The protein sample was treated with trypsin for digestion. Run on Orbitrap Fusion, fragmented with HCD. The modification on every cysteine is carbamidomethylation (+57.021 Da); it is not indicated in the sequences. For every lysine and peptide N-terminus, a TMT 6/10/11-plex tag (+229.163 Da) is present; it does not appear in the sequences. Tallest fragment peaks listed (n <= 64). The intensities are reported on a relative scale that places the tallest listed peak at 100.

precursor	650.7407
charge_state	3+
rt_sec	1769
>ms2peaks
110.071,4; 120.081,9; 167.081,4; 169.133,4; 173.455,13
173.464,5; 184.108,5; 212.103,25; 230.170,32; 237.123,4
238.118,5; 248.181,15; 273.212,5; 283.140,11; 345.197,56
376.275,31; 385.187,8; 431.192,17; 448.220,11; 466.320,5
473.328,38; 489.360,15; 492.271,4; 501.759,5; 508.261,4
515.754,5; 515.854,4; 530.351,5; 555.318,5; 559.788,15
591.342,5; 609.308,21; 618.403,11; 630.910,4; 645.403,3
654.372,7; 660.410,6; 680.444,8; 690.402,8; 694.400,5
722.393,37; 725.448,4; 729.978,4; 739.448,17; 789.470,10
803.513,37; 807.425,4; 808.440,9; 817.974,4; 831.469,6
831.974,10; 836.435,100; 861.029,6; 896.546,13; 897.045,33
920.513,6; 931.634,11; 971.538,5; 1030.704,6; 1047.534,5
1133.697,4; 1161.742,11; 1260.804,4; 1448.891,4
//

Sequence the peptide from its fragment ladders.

Converting the precursor at m/z 650.7407 (3+) to neutral mass gives 1949.200 Da.

Stepping through the y ions from the C-terminus, beginning from water plus a proton (19.018):
y1 376.275: +357.257 = K(+229.16)
y2 473.328: +97.053 = P
y4 931.634: +458.306 = tentatively K(+229.16) + T, order unknown
y5 1030.704: +99.070 = V
y6 1161.742: +131.038 = M
y7 1260.804: +99.062 = V
The gap from the last y ion to the whole peptide (MH+) is 689.40, which corresponds to a gap (residues unknown)

b ions, from the N-terminus, starting at a proton (1.007):
b1 345.197: +344.190 = tentatively D, after taking off the terminal +229.16
b2 492.271: +147.074 = F
b4 690.402: +198.131 = tentatively V + V
b5 789.470: +99.068 = V
b6 920.513: +131.043 = M

Putting the steps together: [344.190 Da]F[198.131 Da]VMV[458.306 Da]PK. This is not a full sequence.

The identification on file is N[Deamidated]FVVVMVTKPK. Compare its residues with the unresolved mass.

Gap 344.190 -> [TMT6plex]-N[Deamidated] (344.190)
Gap 198.131 -> VV (198.137)
Gap 458.306 -> TK[TMT6plex] (458.306)
Calculated mass 1949.199 Da; observed 1949.200 Da.

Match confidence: very high
Identified fragments:
  345.197 b1
  473.328 y2
  803.513 y10^2
  230.170 whole tag
  376.275 y1
  739.448 b9^2
  931.634 y4
  1161.742 y6
  789.470 b5
  120.081 immonium F
  690.402 b4
  680.444 y8^2
  1030.704 y5
  920.513 b6
  466.320 y4^2
  729.978 y9^2
  515.854 y5^2
  630.910 y7^2
  1260.804 y7
  492.271 b2